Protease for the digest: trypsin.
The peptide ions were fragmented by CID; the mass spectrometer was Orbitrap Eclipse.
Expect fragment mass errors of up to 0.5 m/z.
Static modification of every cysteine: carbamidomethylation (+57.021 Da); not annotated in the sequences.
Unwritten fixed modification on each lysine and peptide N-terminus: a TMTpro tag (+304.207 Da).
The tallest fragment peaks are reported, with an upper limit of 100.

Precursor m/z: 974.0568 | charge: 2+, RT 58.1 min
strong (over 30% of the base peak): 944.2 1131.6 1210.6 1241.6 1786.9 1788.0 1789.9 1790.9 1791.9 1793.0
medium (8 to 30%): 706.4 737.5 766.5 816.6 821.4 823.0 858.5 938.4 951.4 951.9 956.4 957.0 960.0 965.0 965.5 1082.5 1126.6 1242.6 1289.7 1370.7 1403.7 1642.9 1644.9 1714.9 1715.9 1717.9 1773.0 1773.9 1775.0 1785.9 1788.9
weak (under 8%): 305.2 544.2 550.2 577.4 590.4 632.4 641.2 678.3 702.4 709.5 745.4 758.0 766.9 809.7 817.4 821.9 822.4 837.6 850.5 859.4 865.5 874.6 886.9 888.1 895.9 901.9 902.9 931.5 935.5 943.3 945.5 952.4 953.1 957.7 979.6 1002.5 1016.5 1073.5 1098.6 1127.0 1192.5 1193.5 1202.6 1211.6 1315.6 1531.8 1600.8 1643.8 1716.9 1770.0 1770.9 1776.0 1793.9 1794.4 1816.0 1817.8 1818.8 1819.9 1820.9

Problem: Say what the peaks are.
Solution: 544.2 [y(5)], 641.2 [y(6)-NH3], 709.5 [a(1)], 737.5 [b(1)], 766.5 [b(7)++], 821.4 [y(7)], 823.0 [b(8)++], 837.6 [a(2)], 858.5 [b(9)++], 865.5 [b(2)], 951.4 [y(8)-NH3 or a(3)], 965.0 [precursor-H2O++], 979.6 [b(3)], 1082.5 [y(9)], 1098.6 [a(4)], 1126.6 [b(4)], 1193.5 [y(10)-NH3], 1210.6 [y(10)], 1211.6 [y(10) M+1], 1289.7 [b(5)], 1403.7 [b(6)], 1531.8 [b(7)], 1644.9 [b(8)], 1715.9 [b(9)], 1716.9 [b(9) M+1], 1773.0 [b(10)], 1773.9 [b(10) M+1]

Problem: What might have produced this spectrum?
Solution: KQNFYNQLAGR
Assignment confidence: secure